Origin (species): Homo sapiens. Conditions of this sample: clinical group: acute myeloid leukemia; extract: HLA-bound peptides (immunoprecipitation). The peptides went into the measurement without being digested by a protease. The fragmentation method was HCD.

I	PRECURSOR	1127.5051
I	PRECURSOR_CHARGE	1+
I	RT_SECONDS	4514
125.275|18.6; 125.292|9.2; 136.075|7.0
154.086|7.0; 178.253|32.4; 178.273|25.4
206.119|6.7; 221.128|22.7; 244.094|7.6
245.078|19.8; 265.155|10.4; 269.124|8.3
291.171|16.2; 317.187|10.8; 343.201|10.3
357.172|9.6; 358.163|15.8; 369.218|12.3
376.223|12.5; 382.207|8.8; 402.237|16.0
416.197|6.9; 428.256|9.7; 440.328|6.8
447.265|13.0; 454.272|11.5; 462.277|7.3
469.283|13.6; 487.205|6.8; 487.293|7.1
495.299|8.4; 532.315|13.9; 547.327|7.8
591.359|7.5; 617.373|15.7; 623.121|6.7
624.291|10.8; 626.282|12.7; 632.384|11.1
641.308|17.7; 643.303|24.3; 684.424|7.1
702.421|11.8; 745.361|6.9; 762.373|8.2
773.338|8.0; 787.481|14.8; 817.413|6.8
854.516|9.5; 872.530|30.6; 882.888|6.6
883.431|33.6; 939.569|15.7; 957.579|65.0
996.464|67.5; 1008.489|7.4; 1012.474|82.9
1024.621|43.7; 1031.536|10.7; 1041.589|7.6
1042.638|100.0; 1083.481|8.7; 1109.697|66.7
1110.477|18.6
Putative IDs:
1) DELERFTSM - 99%
Mods: none | Theoretical neutral mass: 1126.4965 Da | Precursor mass error: +1.2 ppm | Backbone bonds with an ion: 5 of 8 | Species: Homo sapiens
What each peak is: 245.078 (b2) | 358.163 (b3) | 487.205 (b4) | 624.291 (y5-NH3) | 626.282 (b5-NH3) | 641.308 (y5) | 643.303 (b5) | 773.338 (b6-NH3) | 883.431 (y7) | 1012.474 (y8) | 1110.477 (parent-NH3)